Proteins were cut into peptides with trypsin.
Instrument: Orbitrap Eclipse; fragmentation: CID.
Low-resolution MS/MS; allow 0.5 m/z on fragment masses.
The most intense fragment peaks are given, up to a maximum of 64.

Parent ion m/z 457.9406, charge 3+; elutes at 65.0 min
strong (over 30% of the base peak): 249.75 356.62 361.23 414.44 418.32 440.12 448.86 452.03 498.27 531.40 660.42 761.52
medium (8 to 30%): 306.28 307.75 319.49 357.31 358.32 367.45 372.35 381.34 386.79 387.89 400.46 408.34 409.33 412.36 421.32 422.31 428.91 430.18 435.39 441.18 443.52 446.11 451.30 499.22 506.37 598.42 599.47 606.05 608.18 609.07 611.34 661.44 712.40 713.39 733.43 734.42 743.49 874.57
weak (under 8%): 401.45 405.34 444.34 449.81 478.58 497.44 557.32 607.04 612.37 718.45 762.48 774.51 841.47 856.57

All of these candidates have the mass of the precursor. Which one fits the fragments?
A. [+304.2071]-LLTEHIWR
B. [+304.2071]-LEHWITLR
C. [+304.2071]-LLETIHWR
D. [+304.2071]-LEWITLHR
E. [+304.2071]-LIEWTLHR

C, which is [+304.2071]-LLETIHWR. Matched b and y ion counts: 11 for A, 3 for B, 16 for C, 3 for D and 8 for E.

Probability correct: 99%
What each peak is:
| m/z | ion |
|---|---|
| 498.27 | y3 |
| 660.42 | b3 |
| 452.03 | parent-18^3+ |
| 361.23 | y2 |
| 531.40 | b2 |
| 761.52 | b4 |
| 418.32 | b1 |
| 356.62 | y5^2+ |
| 249.75 | y3^2+ |
| 712.40 | y5 |
| 611.34 | y4 |
| 506.37 | b6^2+ |
| 499.22 | y3 iso1 |
| 743.49 | b4-18 |
| 661.44 | b3 iso1 |
| 874.57 | b5 |
| 372.35 | b4-18^2+ |
| 306.28 | y4^2+ |
| 381.34 | b4^2+ |
| 421.32 | y6^2+ |
| 428.91 | b5-18^2+ |
| 497.44 | b6-18^2+ |
| 841.47 | y6 |
| 856.57 | b5-18 |
| 762.48 | b4 iso1 |
| 612.37 | y4 iso1 |